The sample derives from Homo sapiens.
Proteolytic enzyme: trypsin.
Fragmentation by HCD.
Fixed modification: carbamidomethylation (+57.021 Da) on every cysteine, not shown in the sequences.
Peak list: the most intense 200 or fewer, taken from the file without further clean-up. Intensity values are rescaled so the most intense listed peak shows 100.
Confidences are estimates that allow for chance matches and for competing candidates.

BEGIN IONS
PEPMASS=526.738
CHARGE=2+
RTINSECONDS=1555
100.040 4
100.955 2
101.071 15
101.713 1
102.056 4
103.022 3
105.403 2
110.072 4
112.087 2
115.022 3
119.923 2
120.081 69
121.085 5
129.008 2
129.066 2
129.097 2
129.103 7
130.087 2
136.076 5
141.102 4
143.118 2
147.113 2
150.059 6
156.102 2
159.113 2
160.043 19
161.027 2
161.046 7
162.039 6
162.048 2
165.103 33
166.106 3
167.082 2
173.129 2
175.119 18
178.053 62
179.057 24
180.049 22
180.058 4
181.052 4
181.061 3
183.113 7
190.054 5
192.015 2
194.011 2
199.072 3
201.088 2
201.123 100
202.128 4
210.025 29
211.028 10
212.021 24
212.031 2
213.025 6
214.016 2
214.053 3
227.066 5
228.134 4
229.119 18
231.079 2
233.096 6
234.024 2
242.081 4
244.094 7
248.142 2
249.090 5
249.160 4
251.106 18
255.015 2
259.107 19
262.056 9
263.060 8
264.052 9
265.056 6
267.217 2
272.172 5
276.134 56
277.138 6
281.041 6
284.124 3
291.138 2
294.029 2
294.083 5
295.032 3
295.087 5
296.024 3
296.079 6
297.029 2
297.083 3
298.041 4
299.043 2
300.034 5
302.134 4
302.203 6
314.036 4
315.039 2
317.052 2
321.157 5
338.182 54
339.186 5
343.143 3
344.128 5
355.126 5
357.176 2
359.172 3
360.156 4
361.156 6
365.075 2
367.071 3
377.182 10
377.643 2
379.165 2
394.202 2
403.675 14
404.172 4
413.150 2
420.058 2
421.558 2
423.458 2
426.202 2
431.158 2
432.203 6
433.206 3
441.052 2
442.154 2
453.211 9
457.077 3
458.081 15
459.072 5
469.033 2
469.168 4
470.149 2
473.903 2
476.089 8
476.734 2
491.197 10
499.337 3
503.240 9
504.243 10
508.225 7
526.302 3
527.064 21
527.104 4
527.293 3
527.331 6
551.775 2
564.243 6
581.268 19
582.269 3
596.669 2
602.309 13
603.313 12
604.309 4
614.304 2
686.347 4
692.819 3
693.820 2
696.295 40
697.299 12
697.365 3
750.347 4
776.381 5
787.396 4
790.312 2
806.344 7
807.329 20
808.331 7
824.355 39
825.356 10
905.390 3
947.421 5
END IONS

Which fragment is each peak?
imm Q 101.071
imm R-NH3 112.087
imm Y 136.076
y1 175.119
a2 201.123
a2 isotope 202.128
b2 229.119
y4++ 291.138
y2-NH3 321.157
y2 338.182
y2 isotope 339.186
b3 357.176
y6-H2O++ 403.675
y6-NH3++ 404.172
y3 453.211
y4-NH3 564.243
y4 581.268
y4 isotope 582.269
y5 696.295
y5 isotope 697.299
y6-H2O 806.344
y6-NH3 807.329
y6-NH3 isotope 808.331
y6 824.355
y6 isotope 825.356

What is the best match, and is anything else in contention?
DLQDQDYR (confidence 99%)

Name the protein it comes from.
RNA-binding protein 6 (RBM6, P78332), residues 439 to 446.